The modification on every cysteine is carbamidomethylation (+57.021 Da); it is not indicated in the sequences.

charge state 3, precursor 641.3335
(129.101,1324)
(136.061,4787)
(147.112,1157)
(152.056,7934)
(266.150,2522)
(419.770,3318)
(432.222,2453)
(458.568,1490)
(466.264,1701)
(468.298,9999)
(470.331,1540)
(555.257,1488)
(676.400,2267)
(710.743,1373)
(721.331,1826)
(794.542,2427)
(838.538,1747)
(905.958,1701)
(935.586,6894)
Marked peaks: y1 (147.112), y4 (470.331), y8 (838.538), y8^2 (419.770), y9 (935.586), y9^2 (468.298), b6 (555.257), y1-H2O (129.101), b8-H3PO4 (721.331), PPA internal (266.150), PPAIS internal (466.264)
Best candidate: MASPPAPS[Phospho]PAPPAISPIIK (prob. 0.80); or MAS[Phospho]PPAPSPAPPAISPIIK (prob. 0.05)
Neutral mass: 1920.979 Da

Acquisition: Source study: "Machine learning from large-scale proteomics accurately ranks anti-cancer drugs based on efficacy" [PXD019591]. The sample was taken from Homo sapiens. Conditions of this sample: material: cancer cell line. Proteolytic enzyme: trypsin. Data were collected on Q Exactive Plus.